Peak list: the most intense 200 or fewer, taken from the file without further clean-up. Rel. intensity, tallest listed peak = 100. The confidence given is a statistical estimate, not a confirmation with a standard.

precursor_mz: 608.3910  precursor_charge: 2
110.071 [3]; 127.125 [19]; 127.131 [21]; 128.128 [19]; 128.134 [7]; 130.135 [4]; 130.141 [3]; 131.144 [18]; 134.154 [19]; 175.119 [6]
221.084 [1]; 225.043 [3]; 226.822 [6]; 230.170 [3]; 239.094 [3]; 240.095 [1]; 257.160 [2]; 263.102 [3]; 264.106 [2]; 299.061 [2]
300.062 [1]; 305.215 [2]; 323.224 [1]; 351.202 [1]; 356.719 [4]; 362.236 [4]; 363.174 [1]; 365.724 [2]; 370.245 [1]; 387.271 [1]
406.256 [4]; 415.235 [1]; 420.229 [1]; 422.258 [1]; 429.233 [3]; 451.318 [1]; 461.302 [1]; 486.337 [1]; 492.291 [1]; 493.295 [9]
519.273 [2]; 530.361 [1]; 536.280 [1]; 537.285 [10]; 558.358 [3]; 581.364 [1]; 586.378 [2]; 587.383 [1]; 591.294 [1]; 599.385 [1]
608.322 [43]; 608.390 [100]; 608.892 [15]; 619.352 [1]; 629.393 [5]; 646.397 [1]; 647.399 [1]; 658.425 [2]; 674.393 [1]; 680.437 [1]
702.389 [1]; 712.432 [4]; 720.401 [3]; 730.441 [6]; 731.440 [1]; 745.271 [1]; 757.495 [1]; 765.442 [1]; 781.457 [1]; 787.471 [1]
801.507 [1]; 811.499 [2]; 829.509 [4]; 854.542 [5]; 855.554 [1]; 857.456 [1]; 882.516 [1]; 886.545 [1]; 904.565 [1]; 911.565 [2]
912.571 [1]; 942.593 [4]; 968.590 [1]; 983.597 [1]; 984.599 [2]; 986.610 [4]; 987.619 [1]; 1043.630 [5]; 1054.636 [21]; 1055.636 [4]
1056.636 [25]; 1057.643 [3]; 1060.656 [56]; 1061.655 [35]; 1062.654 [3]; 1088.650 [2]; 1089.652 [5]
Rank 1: [+304.2071]-GPVATVLVR
Confidence: very high
Could also be: none
Modified residues: a TMTpro tag on the N-terminus
Formula: C49[13C]7H99N13[15N]2O14
Theoretical neutral mass: 1214.7671 Da
Explained intensity: 48%
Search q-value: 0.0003
Annotation: 127.125: reporter, 127.131: reporter, 128.128: reporter, 128.134: reporter, 130.135: reporter, 130.141: reporter, 131.144: reporter, 134.154: reporter, 175.119: y1, 257.160: y2-NH3, 305.215: cleaved tag, 362.236: b1, 370.245: y3-NH3, 387.271: y3, 486.337: y4, 530.361: a3, 558.358: b3, 599.385: parent-H2O++, 608.390: parent++, 608.892: parent++ isotope, 629.393: b4, 658.425: y6, 712.432: b5-H2O, 730.441: b5, 731.440: b5 isotope, 757.495: y7, 811.499: b6-H2O, 829.509: b6, 854.542: y8, 942.593: b7

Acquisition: Enzyme used for proteolysis: trypsin. Instrument | Orbitrap Fusion Lumos.